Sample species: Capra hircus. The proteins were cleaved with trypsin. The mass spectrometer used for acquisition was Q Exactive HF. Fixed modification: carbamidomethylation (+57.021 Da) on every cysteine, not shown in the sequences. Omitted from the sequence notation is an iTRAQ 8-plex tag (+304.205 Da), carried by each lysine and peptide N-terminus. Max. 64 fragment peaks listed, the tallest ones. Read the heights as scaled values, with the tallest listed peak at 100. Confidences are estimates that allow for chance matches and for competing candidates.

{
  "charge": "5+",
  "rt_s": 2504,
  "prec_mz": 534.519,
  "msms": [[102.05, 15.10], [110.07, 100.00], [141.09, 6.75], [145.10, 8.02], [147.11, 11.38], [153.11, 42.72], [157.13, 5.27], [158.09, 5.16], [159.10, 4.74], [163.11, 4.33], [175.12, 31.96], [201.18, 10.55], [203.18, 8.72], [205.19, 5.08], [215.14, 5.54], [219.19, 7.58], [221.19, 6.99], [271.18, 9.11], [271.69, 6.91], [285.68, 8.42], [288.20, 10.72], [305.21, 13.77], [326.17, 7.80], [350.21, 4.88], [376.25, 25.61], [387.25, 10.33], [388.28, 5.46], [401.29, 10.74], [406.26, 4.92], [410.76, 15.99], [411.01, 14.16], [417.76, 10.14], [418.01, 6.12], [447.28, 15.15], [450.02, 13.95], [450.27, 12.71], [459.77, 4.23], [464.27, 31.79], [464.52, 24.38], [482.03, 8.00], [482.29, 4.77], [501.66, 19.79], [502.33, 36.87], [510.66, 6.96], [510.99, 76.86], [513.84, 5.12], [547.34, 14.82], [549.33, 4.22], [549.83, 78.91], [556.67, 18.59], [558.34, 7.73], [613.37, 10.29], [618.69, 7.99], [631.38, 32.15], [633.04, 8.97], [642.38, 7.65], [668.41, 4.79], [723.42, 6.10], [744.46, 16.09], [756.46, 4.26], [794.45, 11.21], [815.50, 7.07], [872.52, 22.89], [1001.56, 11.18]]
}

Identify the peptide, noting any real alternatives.
#1 AALGRPLDKHEGALETLLR (confidence 0.99)

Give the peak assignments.
102.05	immonium E
110.07	immonium H
158.09	y1-NH3+
175.12	y1+
215.14	int TL
271.18	y2-NH3+
288.20	y2+
305.21	intact tag
326.17	int PLD
376.25	b1+
387.25	b5++
401.29	y3+
447.28	b2+
502.33	y4+
510.99	b9+++
549.83	b8++
556.67	b10+++
613.37	y5-H2O+
618.69	b12+++
631.38	y5+
642.38	b13+++
744.46	y6+
756.46	b5-NH3+
794.45	b17+++
815.50	y7+
872.52	y8+
1001.56	y9+

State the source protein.
Programmed cell death 6-interacting protein (PDCD6IP, A0A452GBJ0), residues 52 to 70 (shared; other genes: 4).

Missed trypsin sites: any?
It contains 1, located after K9.

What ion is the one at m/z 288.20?
m/z 288.20 is due to y2+, that is, the last 2 residues (LR), charge 1+.